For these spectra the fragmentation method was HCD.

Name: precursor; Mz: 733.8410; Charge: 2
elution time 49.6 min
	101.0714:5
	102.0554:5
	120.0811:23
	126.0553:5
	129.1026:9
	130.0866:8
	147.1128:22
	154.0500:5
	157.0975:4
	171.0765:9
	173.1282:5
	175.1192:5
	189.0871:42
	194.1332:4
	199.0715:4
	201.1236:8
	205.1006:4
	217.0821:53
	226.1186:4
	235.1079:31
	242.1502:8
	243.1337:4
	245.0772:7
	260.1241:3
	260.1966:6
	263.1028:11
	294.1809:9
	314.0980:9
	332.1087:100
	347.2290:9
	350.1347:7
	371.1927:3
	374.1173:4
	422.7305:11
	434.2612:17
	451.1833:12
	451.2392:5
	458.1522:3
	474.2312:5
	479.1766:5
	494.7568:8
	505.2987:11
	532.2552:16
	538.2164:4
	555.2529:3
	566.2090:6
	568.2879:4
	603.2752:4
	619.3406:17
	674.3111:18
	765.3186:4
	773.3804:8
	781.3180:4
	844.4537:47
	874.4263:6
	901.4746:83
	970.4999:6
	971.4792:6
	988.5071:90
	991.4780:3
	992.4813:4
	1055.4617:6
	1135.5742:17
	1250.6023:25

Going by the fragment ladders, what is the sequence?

For the precursor at m/z 733.8410 in charge state 2+, the neutral mass is 1465.667 Da.

The y series is read from the C-terminus and starts from water plus a proton (19.018):
y1 147.1128: +128.0950 = K
y2 260.1966: +113.0838 = L/I
y3 347.2290: +87.0324 = S
y4 434.2612: +87.0322 = S
y5 505.2987: +71.0375 = A
y6 619.3406: +114.0419 = N
y8 844.4537: +225.1131 = possibly P + Q (order not shown)
y9 901.4746: +57.0209 = G
y10 988.5071: +87.0325 = S
y11 1135.5742: +147.0671 = F
y12 1250.6023: +115.0281 = D
Taking the last y ion from MH+ leaves 216.07 = possibly D + T, or E + S (order not shown)

b ions in order from the N-terminus, measured from a proton (1.007):
b2 217.0821: +216.0748 = possibly D + T, or E + S (order not shown)
b3 332.1087: +115.0266 = D
b4 479.1766: +147.0679 = F
b5 566.2090: +87.0324 = S

Reading, N- to C-terminus: <216.0748>DFSG<225.1131>NASSLK (unresolved stretches are given as masses). Read L as L or I.

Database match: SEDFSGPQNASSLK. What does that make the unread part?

216.0748 = SE (calculated 216.075)
225.1131 = PQ (calculated 225.111)
Whole peptide: calculated 1465.669 Da, measured 1465.667.

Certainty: 99%
Peak labels:
101.0714 → immonium Q
102.0554 → immonium E
120.0811 → immonium F
129.1026 → y1-H2O
130.0866 → y1-NH3
147.1128 → y1
173.1282 → int(SL-CO)
189.0871 → a2
199.0715 → b2-H2O
201.1236 → int(SL)
217.0821 → b2
226.1186 → int(PQ)
235.1079 → int(FS)
245.0772 → int(ED)
260.1966 → y2
263.1028 → int(DF)
314.0980 → b3-H2O
332.1087 → b3
347.2290 → y3
350.1347 → int(DFS)
422.7305 → y8(2+)
434.2612 → y4
451.1833 → a4
451.2392 → y9(2+)
479.1766 → b4
494.7568 → y10(2+)
505.2987 → y5
538.2164 → a5
566.2090 → b5
568.2879 → y11(2+)
619.3406 → y6
844.4537 → y8
901.4746 → y9
970.4999 → y10-H2O
971.4792 → y10-NH3
988.5071 → y10
1135.5742 → y11
1250.6023 → y12